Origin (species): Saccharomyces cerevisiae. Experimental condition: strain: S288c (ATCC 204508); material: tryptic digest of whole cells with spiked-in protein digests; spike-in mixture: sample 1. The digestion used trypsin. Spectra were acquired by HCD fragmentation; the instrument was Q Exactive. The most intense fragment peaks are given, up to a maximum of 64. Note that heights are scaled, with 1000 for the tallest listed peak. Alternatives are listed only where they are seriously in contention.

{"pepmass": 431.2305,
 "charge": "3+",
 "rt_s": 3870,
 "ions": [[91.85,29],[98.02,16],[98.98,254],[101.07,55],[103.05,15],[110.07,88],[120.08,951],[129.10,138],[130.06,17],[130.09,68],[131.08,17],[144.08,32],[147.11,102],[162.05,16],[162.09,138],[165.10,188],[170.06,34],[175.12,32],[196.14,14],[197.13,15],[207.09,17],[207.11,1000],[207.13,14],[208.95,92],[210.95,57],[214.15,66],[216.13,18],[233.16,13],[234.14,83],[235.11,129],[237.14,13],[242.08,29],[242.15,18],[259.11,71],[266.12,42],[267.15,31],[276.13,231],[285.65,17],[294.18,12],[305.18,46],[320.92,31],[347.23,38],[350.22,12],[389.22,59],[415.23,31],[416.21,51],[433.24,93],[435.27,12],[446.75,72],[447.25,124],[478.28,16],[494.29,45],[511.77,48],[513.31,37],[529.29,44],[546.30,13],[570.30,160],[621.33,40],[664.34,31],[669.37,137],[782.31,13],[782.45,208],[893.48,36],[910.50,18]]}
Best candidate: SFFQLVHQGTK (0.99)
Modified residues: none
Elemental formula: C60H90N16O16
Theoretical neutral mass: 1290.6721 Da
Precursor error: -1.9 ppm
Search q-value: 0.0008
Observed mass: 1290.670 Da
Termini: one end was not made by the enzyme
Order not shown by the fragments: S1-F2, G9-T10
Matched peaks: 207.11 a2; 120.08 F immonium; 276.13 internal FQ; 782.45 y7; 570.30 y5; 129.10 y1-H2O; 669.37 y6; 235.11 b2; 447.25 y8-NH3^2+; 147.11 y1; 433.24 y4; 110.07 H immonium; 446.75 y8-H2O^2+; 130.09 y1-NH3; 214.15 internal QL-CO; 389.22 internal FQL; 101.07 Q immonium; 416.21 y4-NH3; 305.18 y3; 529.29 y9^2+; 266.12 internal HQ; 893.48 y8-NH3; 415.23 y4-H2O; 242.15 internal QL; 910.50 y8; 285.65 y5^2+; 478.28 internal QLVH; 237.14 internal VH; 350.22 internal LVH